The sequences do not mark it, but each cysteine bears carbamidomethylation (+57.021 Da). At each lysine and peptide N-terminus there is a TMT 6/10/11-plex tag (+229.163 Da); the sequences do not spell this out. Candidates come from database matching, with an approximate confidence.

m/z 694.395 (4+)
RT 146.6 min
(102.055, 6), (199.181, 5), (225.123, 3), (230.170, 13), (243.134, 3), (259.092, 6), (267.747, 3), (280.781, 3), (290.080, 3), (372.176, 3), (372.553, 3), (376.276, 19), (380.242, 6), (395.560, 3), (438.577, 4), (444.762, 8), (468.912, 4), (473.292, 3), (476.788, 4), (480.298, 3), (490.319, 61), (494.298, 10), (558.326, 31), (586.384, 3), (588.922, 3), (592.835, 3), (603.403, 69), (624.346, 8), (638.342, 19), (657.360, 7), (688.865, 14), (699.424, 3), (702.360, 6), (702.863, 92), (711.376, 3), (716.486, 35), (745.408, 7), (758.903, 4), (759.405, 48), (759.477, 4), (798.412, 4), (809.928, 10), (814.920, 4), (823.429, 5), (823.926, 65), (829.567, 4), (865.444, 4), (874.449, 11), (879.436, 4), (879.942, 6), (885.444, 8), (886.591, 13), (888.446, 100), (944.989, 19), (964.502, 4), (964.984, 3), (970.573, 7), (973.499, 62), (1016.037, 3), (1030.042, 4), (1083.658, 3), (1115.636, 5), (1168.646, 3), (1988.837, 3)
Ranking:
- KGDEVQCEIEELGIIINK, 99%
Mods: only the fixed ones
Source protein: Fumarylacetoacetase-like C-terminal domain-containing protein (FAHD2A, A0ABI7Y0I2)
Residues: 299-316
Species: Felis catus
Precursor neutral mass: 2773.551 Da
Stretches of unproven order: K1-D3
Assignments:
(102.055, 6) <imm E>, (199.181, 5) <?>, (225.123, 3) <internal-EI-H2O>, (230.170, 13) <tag ion>, (243.134, 3) <internal-EI>, (259.092, 6) <internal-EE>, (267.747, 3) <?>, (280.781, 3) <?>, (290.080, 3) <internal-CE>, (372.176, 3) <internal-EIE>, (372.553, 3) <?>, (376.276, 19) <y1>, (380.242, 6) <b3++>, (395.560, 3) <?>, (438.577, 4) <?>, (444.762, 8) <b4++>, (468.912, 4) <?>, (473.292, 3) <y2-NH3>, (476.788, 4) <?>, (480.298, 3) <?>, (490.319, 61) <y2>, (494.298, 10) <b5++>, (558.326, 31) <b6++>, (586.384, 3) <?>, (588.922, 3) <?>, (592.835, 3) <?>, (603.403, 69) <y3>, (624.346, 8) <?>, (638.342, 19) <b7++>, (657.360, 7) <?>, (688.865, 14) <?>, (699.424, 3) <?>, (702.360, 6) <?>, (702.863, 92) <b8++>, (711.376, 3) <?>, (716.486, 35) <y4>, (745.408, 7) <?>, (758.903, 4) <?>, (759.405, 48) <b9++>, (759.477, 4) <b3>, (798.412, 4) <?>, (809.928, 10) <?>, (814.920, 4) <b10-H2O++>, (823.429, 5) <?>, (823.926, 65) <b10++>, (829.567, 4) <y5>, (865.444, 4) <?>, (874.449, 11) <?>, (879.436, 4) <b11-H2O++>, (879.942, 6) <b11-NH3++>, (885.444, 8) <?>, (886.591, 13) <y6>, (888.446, 100) <b11++>, (944.989, 19) <b12++>, (964.502, 4) <b13-H2O++>, (964.984, 3) <b13-NH3++>, (970.573, 7) <?>, (973.499, 62) <b13++>, (1016.037, 3) <?>, (1030.042, 4) <b14++>, (1083.658, 3) <?>, (1115.636, 5) <b6>, (1168.646, 3) <?>, (1988.837, 3) <?>

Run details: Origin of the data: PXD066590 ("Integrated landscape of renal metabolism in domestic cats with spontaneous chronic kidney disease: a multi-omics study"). Derived from Felis catus. Recorded for this sample: material: kidney medulla. Protein digestion was performed with trypsin. Mass spectrometer used: Orbitrap Fusion Lumos.